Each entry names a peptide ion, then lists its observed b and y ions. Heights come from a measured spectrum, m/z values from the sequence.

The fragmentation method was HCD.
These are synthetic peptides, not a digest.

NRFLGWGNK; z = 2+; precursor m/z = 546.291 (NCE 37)
147.113 / 100 <y1> | 261.156 / 23 <y2> | 271.151 / 25 <b2> | 318.177 / 29 <y3> | 416.217 / 3 <b7^2> |
418.220 / 15 <b3> | 504.257 / 7 <y4> | 531.304 / 23 <b4> | 561.278 / 17 <y5> | 588.325 / 52 <b5> |
674.362 / 7 <y6> | 774.405 / 26 <b6> | 831.426 / 46 <b7> | 945.469 / 25 <b8>

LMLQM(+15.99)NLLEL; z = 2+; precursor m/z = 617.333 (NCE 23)
132.102 / 30 <y1> | 245.132 / 9 <b2> | 261.145 / 33 <y2> | 747.353 / 28 <b6> | 860.437 / 100 <b7> |
973.521 / 62 <b8> | 989.534 / 36 <y8> | 1102.563 / 39 <b9>

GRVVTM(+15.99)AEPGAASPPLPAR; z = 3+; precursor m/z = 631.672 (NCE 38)
172.108 / 3 <y3^2> | 175.119 / 16 <y1> | 214.130 / 2 <b2> | 277.176 / 8 <y5^2> | 313.198 / 2 <b3> |
325.703 / 27 <y6^2> | 330.679 / 5 <b6^2> | 343.209 / 24 <y3> | 412.267 / 6 <b4> | 430.718 / 4 <b8^2> |
456.293 / 6 <y4> | 507.755 / 2 <b10^2> | 513.314 / 7 <b5> | 517.293 / 3 <y11^2> | 543.274 / 3 <b11^2> |
553.346 / 58 <y5> | 650.398 / 100 <y6> | 660.350 / 18 <b6> | 731.387 / 22 <b7> | 737.430 / 39 <y7> |
808.468 / 25 <y8> | 860.429 / 44 <b8> | 879.505 / 9 <y9> | 918.493 / 2 <y18^2> | 936.526 / 19 <y10> |
1014.504 / 4 <b10> | 1033.579 / 55 <y11> | 1085.541 / 3 <b11> | 1156.578 / 1 <b12> | 1162.621 / 2 <y12> |
1243.610 / 2 <b13>

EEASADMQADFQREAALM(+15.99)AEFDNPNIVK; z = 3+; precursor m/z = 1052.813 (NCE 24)
147.113 / 21 <y1> | 246.181 / 38 <y2> | 259.092 / 46 <b2> | 330.130 / 33 <b3> | 359.265 / 8 <y3> |
417.162 / 17 <b4> | 488.199 / 14 <b5> | 570.361 / 58 <y5> | 603.226 / 29 <b6> | 647.311 / 34 <y11^2> |
684.404 / 49 <y6> | 703.853 / 30 <y12^2> | 734.266 / 13 <b7> | 799.431 / 35 <y7> | 804.833 / 9 <b14^2> |
840.352 / 27 <b15^2> | 862.325 / 22 <b8> | 875.870 / 35 <b16^2> | 917.462 / 33 <y16^2> | 932.413 / 30 <b17^2> |
946.499 / 76 <y8> | 981.491 / 25 <y17^2> | 1005.930 / 23 <b18^2> | 1041.449 / 35 <b19^2> | 1048.389 / 12 <b10> |
1055.025 / 43 <y18^2> | 1075.542 / 65 <y9> | 1105.970 / 17 <b20^2> | 1112.539 / 59 <y19^2> | 1146.579 / 90 <y10> |
1148.057 / 100 <y20^2> | 1212.087 / 50 <y21^2> | 1277.607 / 49 <y22^2> | 1293.614 / 63 <y11> | 1335.120 / 77 <y23^2> |
1370.639 / 43 <y24^2> | 1406.698 / 37 <y12> | 1449.673 / 29 <y26^2> | 1477.736 / 22 <y13>

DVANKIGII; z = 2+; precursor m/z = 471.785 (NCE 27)
132.102 / 17 <y1> | 215.103 / 49 <b2> | 245.186 / 5 <y2> | 286.140 / 7 <b3> | 364.737 / 4 <y7^2> |
415.292 / 7 <y4> | 543.386 / 7 <y5> | 657.429 / 26 <y6> | 698.383 / 9 <b7> | 728.466 / 100 <y7> |
811.467 / 8 <b8>